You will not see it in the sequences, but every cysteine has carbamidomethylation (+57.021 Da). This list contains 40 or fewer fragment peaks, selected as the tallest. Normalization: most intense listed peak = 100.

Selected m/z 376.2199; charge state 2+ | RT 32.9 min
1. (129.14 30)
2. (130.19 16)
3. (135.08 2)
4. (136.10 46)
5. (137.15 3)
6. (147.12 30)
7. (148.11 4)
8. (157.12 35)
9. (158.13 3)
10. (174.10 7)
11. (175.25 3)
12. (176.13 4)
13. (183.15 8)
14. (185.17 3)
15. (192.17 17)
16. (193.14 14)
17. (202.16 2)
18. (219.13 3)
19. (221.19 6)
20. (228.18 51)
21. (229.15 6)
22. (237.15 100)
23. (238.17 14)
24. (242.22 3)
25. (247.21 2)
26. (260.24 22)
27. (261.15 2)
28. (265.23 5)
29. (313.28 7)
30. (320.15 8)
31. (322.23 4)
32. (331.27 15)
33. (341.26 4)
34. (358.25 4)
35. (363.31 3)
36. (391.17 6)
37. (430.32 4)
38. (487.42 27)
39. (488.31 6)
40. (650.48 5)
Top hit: TYGVAIK
Assignment confidence: very strong
Next best: none found
Molecular formula: C35H58N8O10 | Precursor mass error: -3.1 ppm | Matched intensity: 57% | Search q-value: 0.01 | Protein: Isocitrate dehydrogenase [NADP] (C7K08_07430, A0A2P7EEJ5) | Measured neutral mass: 750.425 Da | Residues whose order the peaks leave open: none
Marked peaks: y1-H2O = 129.14, Imm-Y = 136.10, y1 = 147.12, a2 = 237.15, y2-H2O = 242.22, b2-H2O = 247.21, y2 = 260.24, b2 = 265.23, y3-H2O = 313.28, b3 = 322.23, y3 = 331.27, y4 = 430.32, y5 = 487.42, y5 13C = 488.31, y6 = 650.48

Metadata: Peptides were produced with trypsin as the protease. MS instrument: Orbitrap Fusion | fragmentation: HCD. Low-resolution MS/MS; allow 0.5 m/z on fragment masses.